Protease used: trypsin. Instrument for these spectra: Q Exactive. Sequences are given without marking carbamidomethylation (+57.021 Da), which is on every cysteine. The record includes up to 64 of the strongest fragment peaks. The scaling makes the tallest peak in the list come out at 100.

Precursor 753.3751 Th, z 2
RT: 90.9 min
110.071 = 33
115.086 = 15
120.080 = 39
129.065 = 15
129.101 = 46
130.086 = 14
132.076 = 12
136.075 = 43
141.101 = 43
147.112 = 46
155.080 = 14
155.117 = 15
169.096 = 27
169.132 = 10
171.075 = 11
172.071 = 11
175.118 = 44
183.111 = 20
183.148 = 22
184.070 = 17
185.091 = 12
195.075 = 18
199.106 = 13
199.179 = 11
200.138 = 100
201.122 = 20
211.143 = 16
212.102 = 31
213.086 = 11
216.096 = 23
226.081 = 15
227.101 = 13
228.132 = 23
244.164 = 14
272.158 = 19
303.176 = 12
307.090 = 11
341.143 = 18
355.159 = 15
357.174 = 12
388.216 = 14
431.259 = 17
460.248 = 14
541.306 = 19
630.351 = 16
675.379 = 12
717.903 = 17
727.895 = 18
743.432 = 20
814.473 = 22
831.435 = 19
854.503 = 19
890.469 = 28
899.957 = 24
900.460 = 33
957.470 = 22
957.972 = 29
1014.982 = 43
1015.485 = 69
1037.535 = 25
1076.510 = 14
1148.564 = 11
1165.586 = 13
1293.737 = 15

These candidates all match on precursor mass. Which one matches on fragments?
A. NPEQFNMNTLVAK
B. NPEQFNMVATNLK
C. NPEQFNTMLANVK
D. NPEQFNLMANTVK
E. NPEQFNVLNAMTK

The answer is NPEQFNTMLANVK, option C. Totals of matched b and y ions: 6 for A, 6 for B, 8 for C, 6 for D and 6 for E.

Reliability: 99%
Interpreted peaks: y1+ = 147.112 | y4+ = 431.259 | y6+ = 675.379 | y8+ = 890.469 | y9+ = 1037.535 | y10+ = 1165.586 | b2+ = 212.102 | b3+ = 341.143 | y1-H2O+ = 129.101 | y1-NH3+ = 130.086 | y10-NH3+ = 1148.564 | b2-NH3+ = 195.075 | imm. F = 120.080